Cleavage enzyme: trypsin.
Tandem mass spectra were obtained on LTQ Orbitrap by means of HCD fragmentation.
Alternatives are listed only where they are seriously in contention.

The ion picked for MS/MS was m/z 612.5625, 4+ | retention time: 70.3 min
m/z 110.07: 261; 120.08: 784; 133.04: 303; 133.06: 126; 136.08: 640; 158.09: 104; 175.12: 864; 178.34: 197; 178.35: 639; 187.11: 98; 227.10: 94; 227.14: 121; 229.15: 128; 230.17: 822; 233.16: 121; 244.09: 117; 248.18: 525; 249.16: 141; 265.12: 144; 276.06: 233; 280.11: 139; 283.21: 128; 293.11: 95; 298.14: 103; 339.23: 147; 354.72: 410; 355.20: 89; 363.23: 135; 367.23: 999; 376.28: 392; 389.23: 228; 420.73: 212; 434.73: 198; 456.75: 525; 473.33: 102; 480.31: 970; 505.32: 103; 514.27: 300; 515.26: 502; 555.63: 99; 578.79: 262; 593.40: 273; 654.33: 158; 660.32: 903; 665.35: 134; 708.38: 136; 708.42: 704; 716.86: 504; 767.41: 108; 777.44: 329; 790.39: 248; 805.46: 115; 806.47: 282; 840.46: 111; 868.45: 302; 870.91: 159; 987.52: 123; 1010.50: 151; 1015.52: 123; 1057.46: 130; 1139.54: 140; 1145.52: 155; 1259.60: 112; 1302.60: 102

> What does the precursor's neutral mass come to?
2446.221 Da, the result of (m/z minus 1.00728) times 4.

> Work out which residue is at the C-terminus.
R = arginine.

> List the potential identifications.
[+229.1629]-HLLDC[+57.0215]FIYEDQIRPQDR
Match confidence: high, 99%

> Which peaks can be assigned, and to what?
m/z 110.07: imm H
m/z 120.08: imm F
m/z 133.04: imm C(cam)
m/z 136.08: imm Y
m/z 158.09: y1-NH3
m/z 175.12: y1
m/z 230.17: tag ion
m/z 244.09: DQ internal
m/z 265.12: YE-CO internal
m/z 276.06: DC[+57.0215] internal
m/z 293.11: YE internal
m/z 339.23: a1
m/z 354.72: b4^2
m/z 367.23: b1
m/z 434.73: b5^2
m/z 456.75: y7^2
m/z 480.31: b2
m/z 514.27: y8^2
m/z 515.26: y4
m/z 578.79: y9^2
m/z 593.40: b3
m/z 654.33: y5-NH3
m/z 660.32: y10^2
m/z 708.42: b4
m/z 716.86: y11^2
m/z 767.41: y6-NH3
m/z 790.39: y12^2
m/z 840.46: a5
m/z 868.45: b5
m/z 987.52: a6
m/z 1010.50: y8-NH3
m/z 1015.52: b6
m/z 1139.54: y9-NH3
m/z 1302.60: y10-NH3

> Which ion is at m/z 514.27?
m/z 514.27 is assigned as y8^2, that is, the last 8 residues (DQIRPQDR), charge 2+.